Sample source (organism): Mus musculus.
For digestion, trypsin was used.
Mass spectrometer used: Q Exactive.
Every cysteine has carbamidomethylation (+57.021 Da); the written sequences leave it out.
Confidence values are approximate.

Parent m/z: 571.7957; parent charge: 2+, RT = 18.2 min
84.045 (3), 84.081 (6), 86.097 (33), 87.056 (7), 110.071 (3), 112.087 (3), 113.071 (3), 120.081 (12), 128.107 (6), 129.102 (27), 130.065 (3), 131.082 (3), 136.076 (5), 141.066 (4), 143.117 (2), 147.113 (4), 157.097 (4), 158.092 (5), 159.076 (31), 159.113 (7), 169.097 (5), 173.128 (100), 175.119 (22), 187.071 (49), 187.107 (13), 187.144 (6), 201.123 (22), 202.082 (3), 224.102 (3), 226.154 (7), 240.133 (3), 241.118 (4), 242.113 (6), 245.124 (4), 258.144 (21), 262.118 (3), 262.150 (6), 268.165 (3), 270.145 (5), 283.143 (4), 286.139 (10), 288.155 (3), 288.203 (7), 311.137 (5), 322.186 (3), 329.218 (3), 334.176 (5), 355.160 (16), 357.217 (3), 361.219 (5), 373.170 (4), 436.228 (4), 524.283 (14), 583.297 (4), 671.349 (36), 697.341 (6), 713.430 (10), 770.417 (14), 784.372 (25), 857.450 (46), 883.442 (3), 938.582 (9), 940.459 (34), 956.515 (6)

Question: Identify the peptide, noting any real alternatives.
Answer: DAVSVFYVSR
Reliability: 99%

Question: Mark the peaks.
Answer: b2 (187.07), y7 (857.45), y5 (671.35), a2 (159.08), y1 (175.12), a3 (258.14), b4-H2O (355.16), y4 (524.28), y6 (770.42), internal VS (187.11), immonium F (120.08), b3 (286.14), internal VS-CO (159.11), y2 (262.15), y8 (956.52), y1-NH3 (158.09), internal SVF (334.18), internal FY (311.14), y3 (361.22), immonium Y (136.08), internal VS-H2O (169.10), y2-NH3 (245.12), internal FY-CO (283.14), b4 (373.17), immonium R-NH3 (112.09)

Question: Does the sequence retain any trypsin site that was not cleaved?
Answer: It has none.

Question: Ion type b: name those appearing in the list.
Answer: b2, b3 and b4.

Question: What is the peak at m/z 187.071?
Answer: What appears at m/z 187.071 is b2, namely the first 2 residues (DA), charge 1+.

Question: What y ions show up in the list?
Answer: y1, y2, y3, y4, y5, y6, y7 and y8.